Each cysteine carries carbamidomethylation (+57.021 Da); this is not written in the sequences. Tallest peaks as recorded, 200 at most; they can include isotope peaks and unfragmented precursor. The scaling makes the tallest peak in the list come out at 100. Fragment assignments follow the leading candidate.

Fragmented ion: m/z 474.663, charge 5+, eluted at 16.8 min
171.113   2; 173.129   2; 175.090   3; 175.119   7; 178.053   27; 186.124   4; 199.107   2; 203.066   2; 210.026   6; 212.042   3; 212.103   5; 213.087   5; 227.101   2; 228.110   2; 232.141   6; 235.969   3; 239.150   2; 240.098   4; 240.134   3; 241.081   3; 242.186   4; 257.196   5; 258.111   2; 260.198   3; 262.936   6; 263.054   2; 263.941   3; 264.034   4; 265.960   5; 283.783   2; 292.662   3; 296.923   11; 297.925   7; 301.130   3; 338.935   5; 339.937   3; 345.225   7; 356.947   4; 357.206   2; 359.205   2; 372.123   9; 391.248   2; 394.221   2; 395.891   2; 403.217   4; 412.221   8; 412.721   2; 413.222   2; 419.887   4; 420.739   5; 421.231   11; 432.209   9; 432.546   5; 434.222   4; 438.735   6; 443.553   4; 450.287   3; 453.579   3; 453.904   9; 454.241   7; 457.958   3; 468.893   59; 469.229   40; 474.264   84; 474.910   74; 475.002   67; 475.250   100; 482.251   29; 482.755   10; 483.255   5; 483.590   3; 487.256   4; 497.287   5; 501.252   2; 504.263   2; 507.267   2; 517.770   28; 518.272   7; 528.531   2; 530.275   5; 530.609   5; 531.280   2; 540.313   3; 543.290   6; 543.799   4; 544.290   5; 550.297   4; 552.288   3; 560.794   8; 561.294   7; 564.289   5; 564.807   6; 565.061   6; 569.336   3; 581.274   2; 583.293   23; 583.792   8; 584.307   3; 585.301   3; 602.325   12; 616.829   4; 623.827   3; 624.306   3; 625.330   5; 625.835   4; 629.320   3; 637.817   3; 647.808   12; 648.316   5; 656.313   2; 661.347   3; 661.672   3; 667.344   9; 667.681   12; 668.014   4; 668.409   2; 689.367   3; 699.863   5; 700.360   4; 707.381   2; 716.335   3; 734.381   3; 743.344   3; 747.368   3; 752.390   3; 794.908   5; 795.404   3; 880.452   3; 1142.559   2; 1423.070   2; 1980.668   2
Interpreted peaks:
175.12  y1+ +R
232.14  y2+ +G
345.23  y3+ +L
602.33  y5+ +QE
487.26  y8++ +DQK
560.79  y9++ +F
794.91  y13++
530.28  y13+++
667.34  y17+++
242.19  b2+ +IK
391.25  b7++
497.29  b9++ +PD
585.30  y5-NH3+
292.66  y5-H2O++
420.74  y7-H2O++
421.23  y7-NH3++
530.61  y13+++ M+1
561.29  y9++ M+1
667.68  y17+++ M+1
668.01  y17+++ M+2
795.40  y13++ M+1
Proposed sequence: IKKPEGKPDQKFDQKQELGR (confidence 99%)
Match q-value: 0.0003; Protein: Matrin-3 (MATR3, P43243); Neutral mass: 2368.279 Da; Order taken from the database: I1-K2, P4-K7, P8-D9, Q10-K11, D13-K15, Q16-E17

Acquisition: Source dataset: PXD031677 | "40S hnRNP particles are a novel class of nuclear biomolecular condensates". The sample derives from Homo sapiens. Proteins were proteolysed with trypsin.